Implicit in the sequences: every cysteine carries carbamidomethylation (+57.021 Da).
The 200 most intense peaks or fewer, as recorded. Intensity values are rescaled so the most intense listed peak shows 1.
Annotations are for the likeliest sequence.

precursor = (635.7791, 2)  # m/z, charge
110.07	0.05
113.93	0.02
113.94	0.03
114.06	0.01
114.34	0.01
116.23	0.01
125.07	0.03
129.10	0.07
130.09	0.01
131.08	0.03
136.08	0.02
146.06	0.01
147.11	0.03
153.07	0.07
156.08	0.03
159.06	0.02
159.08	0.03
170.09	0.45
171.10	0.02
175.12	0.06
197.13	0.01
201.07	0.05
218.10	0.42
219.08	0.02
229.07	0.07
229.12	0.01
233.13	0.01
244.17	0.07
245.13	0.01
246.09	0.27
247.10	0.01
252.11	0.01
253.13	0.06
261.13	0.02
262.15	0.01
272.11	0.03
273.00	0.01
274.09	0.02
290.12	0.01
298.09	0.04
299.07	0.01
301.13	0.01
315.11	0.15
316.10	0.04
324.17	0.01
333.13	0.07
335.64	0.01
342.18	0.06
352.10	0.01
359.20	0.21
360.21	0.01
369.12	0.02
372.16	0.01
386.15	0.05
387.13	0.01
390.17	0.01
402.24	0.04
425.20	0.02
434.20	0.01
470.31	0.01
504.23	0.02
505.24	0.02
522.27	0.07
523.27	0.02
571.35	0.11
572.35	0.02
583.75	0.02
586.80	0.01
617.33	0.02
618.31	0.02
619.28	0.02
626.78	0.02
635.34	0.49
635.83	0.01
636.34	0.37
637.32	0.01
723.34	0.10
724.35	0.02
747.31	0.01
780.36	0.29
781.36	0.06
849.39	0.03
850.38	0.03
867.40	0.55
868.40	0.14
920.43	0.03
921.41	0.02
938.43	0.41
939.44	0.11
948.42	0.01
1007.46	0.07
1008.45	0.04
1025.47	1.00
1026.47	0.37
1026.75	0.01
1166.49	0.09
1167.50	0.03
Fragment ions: y1 +R 175.12 | y2 +S 262.15 | y3 +P 359.20 | y4 +Y 522.27 | y6 +SN 723.34 | y7 +G 780.36 | y8 +S 867.40 | y8++ 434.20 | y9 +A 938.43 | y10 +S 1025.47 | b2 +NM 246.09 | b3 +S 333.13 | y3-NH3 342.18 | y5-H2O 618.31 | y5-NH3 619.28 | y8-H2O 849.39 | y8-NH3 850.38 | y8-H2O++ 425.20 | y9-H2O 920.43 | y9-NH3 921.41 | y10-H2O 1007.46 | y10-H2O++ 504.23 | b2-NH3 229.07 | b3-H2O 315.11 | b3-NH3 316.10 | b4-H2O 386.15 | b4-NH3 387.13 | a2 218.10 | precursor-H2O++ 626.78 | internal SA-CO 131.08 | internal SA 159.08 | internal MS-H2O 201.07 | internal MS 219.08 | internal MSA-H2O 272.11 | internal MSA 290.12 | immonium Y 136.08 | y3 isotope 360.21 | y4 isotope 523.27 | y6 isotope 724.35 | y8 isotope 868.40 | y9 isotope 939.44 | y10 isotope 1026.47
Suggested sequence: NMSASGSNYPSR [confident]
Elemental formula: C50H79N17O20S
Bonds covered: 9 of 11
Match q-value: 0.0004
Cleavage: one end was not made by the enzyme
Residues the ladder does not order: N1-M2, S7-N8

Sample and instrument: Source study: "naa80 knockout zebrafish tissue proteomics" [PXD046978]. The sample derives from Danio rerio. Conditions of this sample: material: gut; genotype: wild type. The protease used was trypsin. MS/MS on Orbitrap Exploris 480, fragmentation by HCD.